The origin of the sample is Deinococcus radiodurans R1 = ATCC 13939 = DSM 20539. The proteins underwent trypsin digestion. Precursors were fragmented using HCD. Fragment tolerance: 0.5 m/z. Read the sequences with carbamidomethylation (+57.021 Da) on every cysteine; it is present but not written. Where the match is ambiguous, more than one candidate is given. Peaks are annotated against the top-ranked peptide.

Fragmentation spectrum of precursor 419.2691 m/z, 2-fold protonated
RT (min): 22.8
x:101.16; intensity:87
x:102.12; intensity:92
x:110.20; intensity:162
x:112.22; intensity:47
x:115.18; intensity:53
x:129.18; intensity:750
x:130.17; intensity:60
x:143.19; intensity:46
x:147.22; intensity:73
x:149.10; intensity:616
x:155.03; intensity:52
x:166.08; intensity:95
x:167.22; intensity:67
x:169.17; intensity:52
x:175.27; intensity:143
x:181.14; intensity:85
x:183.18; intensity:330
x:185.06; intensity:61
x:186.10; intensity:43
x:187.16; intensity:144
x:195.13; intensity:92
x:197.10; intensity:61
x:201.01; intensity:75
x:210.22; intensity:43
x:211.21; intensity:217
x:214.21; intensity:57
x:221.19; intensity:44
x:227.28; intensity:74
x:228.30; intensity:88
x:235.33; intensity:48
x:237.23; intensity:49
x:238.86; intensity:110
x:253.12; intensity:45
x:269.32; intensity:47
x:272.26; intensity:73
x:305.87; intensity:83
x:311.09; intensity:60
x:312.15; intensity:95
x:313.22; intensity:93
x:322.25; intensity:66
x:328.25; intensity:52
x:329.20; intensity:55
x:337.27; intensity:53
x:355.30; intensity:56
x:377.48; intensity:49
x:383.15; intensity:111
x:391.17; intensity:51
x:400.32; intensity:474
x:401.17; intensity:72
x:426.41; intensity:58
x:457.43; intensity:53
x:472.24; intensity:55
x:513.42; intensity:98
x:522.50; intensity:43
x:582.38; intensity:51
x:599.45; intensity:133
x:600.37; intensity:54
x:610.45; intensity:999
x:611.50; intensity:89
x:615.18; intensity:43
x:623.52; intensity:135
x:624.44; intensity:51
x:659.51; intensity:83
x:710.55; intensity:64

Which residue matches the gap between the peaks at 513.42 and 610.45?
It works out to 97.03, which fits proline (P) (residue mass 97.05).

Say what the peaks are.
y1 at 175.27, y4 at 400.32, y5 at 513.42, y6 at 610.45, y6^2 at 305.87, b2 at 228.30, y2-H2O at 214.21, b2-H2O at 210.22, b2-NH3 at 211.21, a1 at 101.16, y4 13C at 401.17, y6 13C at 611.50

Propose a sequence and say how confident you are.
* KVPLPAGR, high

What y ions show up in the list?
y1, y4, y5 and y6.

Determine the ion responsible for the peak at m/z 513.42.
At m/z 513.42: y5, corresponding to the last 5 residues (LPAGR), charge 1+.